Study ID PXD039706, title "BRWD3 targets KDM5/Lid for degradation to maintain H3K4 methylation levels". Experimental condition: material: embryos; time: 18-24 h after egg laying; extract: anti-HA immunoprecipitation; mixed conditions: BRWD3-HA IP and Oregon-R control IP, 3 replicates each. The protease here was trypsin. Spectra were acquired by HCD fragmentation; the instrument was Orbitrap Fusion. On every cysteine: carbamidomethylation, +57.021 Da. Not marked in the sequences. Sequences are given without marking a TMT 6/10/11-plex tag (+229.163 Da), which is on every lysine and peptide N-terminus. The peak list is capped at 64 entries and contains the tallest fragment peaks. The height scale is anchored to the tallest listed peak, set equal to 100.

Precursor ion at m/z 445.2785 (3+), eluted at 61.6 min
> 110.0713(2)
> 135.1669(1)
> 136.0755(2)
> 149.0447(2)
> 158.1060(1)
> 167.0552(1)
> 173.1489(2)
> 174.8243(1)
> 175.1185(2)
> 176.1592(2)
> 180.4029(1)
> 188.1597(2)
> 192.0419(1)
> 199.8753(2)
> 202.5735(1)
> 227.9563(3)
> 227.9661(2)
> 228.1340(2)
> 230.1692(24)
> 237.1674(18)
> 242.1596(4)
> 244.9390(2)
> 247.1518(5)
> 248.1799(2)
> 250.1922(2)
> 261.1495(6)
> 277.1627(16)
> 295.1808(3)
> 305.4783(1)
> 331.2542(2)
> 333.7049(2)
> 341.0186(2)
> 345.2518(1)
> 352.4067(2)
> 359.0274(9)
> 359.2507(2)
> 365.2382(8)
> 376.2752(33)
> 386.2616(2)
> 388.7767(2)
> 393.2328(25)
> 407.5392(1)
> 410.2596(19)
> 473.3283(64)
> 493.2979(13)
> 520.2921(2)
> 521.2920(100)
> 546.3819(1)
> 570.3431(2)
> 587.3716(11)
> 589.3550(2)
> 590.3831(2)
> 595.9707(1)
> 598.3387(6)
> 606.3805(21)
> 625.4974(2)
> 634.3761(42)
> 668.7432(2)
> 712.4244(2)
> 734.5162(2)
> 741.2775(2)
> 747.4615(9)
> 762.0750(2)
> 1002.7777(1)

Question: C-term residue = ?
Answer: Residue: lysine (K).

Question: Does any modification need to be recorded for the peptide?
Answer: No, none to report.

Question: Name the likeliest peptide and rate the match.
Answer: YQILNPK, 99%

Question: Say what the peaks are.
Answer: 136.0755 is immonium Y, 228.1340 is internal-LN, 230.1692 is tag ion, 237.1674 is y2++, 359.2507 is y1-NH3+, 365.2382 is a1+, 376.2752 is y1+, 393.2328 is b1+, 473.3283 is y2+, 493.2979 is a2+, 521.2920 is b2+, 570.3431 is y3-NH3+, 587.3716 is y3+, 606.3805 is a3+, 634.3761 is b3+, 747.4615 is b4+

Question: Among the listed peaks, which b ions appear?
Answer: b1, b2, b3 and b4.

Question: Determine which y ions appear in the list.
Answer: y1, y2 and y3.

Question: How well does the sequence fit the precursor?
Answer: m/z (calc) = 445.2796; error = -2.6 ppm.

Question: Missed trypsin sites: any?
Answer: None.